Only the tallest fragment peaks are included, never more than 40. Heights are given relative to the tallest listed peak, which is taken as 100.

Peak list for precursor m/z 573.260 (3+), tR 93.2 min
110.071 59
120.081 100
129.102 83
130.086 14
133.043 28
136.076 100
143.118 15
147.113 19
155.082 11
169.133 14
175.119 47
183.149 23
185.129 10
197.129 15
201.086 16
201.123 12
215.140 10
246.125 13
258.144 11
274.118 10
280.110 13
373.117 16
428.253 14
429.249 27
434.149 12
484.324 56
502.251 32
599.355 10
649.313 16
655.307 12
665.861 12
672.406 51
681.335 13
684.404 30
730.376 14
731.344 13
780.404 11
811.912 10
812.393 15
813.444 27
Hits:
- SWC[+57.0215]PDC[+57.0215]VEAEPVIR | 90%
Bond coverage: 6 of 13 | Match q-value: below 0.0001 | From protein: Thioredoxin domain-containing protein 17 (Txndc17, Q9CQM5) | Position in protein: 41-54 | Species: Mus musculus
Peak identities: 133.043 imm(C(cam)); 175.119 y_1; 246.125 a_2; 274.118 b_2; 434.149 b_3; 484.324 y_4; 684.404 y_6; 813.444 y_7

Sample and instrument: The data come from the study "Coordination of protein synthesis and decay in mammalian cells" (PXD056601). Material from Mus musculus was analysed. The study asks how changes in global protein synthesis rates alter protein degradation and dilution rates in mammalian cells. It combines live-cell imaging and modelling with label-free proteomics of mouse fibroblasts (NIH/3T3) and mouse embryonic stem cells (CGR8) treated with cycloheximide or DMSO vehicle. The protease used was trypsin. Fragmentation: HCD; instrument: Orbitrap Exploris 480.